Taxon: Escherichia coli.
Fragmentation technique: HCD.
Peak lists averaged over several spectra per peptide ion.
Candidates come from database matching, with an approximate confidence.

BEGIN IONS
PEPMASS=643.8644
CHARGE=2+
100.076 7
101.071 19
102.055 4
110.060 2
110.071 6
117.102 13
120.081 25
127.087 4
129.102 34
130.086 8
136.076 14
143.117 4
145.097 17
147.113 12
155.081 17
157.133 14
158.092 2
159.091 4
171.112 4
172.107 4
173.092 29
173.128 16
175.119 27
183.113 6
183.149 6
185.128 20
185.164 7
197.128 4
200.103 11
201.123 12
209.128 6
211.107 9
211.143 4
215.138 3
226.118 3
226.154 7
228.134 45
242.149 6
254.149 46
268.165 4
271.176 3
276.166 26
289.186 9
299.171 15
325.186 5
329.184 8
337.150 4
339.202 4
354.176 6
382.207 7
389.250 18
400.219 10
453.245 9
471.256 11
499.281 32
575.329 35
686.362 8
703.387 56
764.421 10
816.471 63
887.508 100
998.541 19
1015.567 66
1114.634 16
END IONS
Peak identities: 101.071 immonium Q; 145.097 a_2; 155.081 b_2-H2O; 157.133 internal-AI-CO; 158.092 y_1-NH3; 159.091 immonium W; 172.107 internal-QA-CO; 173.092 b_2; 173.128 internal-TV-CO; 175.119 y_1; 183.113 internal-TV-H2O; 185.128 internal-AI; 197.128 internal-LT-H2O; 200.103 internal-QA; 201.123 internal-TV; 215.138 internal-LT; 228.134 internal-VQ; 242.149 internal-IQ; 254.149 b_3-H2O; 276.166 y_2; 299.171 internal-VQA; 329.184 internal-TVQ; 382.207 b_4-H2O; 389.250 y_3; 400.219 b_4; 453.245 b_5-H2O; 471.256 b_5; 499.281 y_8-H2O^2; 575.329 y_4; 686.362 y_5-NH3; 703.387 y_5; 816.471 y_6; 887.508 y_7; 998.541 y_8-NH3; 1015.567 y_8; 1114.634 y_9
Shortlist:
- ATVQAIQWLTR: 99%
Modifications: none | Theoretical neutral mass: 1285.7143 Da | Share of listed intensity explained: 78% | From protein: Uncharacterized protein YciW (yciW, P76035) | Position in protein: 318-328 | Taxon: Escherichia coli | Order taken from the database: A1-T2